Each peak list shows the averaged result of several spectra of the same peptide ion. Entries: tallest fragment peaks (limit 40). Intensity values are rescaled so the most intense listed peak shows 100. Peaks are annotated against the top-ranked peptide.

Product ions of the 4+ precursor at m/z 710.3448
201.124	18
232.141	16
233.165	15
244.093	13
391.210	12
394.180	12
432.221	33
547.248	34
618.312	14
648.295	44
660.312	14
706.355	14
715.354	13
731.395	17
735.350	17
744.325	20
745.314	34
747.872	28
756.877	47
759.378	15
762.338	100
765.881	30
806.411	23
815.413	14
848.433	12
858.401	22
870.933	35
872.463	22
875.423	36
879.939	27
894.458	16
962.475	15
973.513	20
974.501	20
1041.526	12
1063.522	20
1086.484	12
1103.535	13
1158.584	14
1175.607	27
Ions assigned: 232.14 is y2 +GR, 432.22 is y4 +AE, 547.25 is y5 +D, 648.30 is y6 +T, 762.34 is y7 +N, 875.42 is y8 +L, 974.50 is y9 +V, 1103.54 is y10 +E, 765.88 is y14++, 391.21 is b3 +AYR, 660.31 is b6 +PGD, 759.38 is b7 +V, 872.46 is b8 +L, 973.51 is b9 +T, 744.33 is y7-H2O, 745.31 is y7-NH3, 858.40 is y8-NH3, 731.40 is a7
Peptide matches:
1) AYRPGDVLTTM[Oxidation]SGQT[Acetyl]VEVLNTDAEGR, confident, 99%
Modified residues: oxidation on M11 and acetylation on T15
Elemental formula: C118H192N34O45S
Theoretical neutral mass: 2837.3502 Da

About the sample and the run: Derived from Escherichia coli. Fragmentation method: HCD.